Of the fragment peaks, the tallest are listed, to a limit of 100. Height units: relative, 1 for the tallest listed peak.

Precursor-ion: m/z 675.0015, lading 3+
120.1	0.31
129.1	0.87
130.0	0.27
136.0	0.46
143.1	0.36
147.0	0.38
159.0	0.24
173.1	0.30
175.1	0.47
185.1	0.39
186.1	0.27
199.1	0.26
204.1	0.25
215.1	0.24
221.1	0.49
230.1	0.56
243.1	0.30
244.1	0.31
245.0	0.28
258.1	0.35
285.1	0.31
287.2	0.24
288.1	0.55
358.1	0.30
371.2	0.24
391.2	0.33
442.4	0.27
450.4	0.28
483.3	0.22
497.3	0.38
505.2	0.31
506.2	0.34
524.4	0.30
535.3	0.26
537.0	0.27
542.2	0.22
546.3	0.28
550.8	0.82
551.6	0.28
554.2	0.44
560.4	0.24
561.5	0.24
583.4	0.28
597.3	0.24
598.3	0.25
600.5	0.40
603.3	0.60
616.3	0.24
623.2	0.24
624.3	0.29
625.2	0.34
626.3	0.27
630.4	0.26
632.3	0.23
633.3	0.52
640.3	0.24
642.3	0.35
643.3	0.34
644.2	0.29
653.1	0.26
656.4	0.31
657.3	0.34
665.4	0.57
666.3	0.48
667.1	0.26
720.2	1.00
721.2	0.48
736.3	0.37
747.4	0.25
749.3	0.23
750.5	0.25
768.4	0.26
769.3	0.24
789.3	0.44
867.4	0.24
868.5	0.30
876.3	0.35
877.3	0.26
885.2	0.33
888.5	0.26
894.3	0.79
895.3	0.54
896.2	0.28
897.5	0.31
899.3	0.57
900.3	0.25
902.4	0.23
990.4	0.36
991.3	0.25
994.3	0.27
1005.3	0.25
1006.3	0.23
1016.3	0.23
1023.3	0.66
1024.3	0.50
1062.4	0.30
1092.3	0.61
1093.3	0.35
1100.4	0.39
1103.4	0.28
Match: KDHSDVSNQLYANYAIGK - 0.98
Mods: none; Molecular formula: C88H135N25O30; Calculated mass: 2021.9807 Da; Mass error: +1.0 ppm; Cleavages seen: 10 of 17; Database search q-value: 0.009; Order not fixed by the main ion series: K1-D2, H3-D5, V6-N8, N13-A15
Fragment annotation:
147.0	y1
204.1	y2
159.0	y3++
665.4	y6
736.3	y7
899.3	y8
244.1	b2
583.4	b5
442.4	b8++
506.2	b9++
371.2	y4-NH3
136.0	Imm-Y
900.3	y8 isotope

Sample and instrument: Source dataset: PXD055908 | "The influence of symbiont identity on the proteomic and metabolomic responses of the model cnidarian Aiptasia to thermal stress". Sample origin: Exaiptasia diaphana. Conditions of this sample: material: host tissue fraction (symbionts removed). Cleaved with trypsin. Fragmentation: HCD; instrument: Orbitrap Fusion Lumos. Fragments were measured at unit resolution, so match them within 0.5 m/z.